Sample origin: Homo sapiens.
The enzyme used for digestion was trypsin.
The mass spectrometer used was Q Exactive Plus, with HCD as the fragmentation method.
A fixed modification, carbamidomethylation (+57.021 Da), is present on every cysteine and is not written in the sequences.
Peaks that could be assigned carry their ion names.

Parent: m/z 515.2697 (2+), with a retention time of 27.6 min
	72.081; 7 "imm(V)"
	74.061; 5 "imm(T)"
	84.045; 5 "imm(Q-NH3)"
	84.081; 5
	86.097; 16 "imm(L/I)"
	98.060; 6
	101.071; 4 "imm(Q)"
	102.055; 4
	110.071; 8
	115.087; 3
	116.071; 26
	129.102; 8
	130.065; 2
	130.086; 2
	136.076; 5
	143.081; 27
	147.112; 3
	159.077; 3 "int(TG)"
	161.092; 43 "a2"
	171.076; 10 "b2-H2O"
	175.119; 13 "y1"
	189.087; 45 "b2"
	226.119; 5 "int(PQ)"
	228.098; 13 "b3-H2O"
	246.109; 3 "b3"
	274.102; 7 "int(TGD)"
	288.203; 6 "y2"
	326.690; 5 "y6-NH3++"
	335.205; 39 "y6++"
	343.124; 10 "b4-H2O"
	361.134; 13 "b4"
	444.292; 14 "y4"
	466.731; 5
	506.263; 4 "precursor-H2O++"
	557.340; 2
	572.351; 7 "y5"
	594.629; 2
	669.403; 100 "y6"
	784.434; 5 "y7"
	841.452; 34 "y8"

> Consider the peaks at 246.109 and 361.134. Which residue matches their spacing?
Here the gap is 115.025, a match for aspartate (D) with its residue mass of 115.027.

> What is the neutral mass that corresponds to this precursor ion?
The expression (m/z − 1.00728) × 2 evaluates to 1028.525 Da.

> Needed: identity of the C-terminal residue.
The residue is arginine (R).

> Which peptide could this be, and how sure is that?
STGDPQGVIR
Probability: 0.99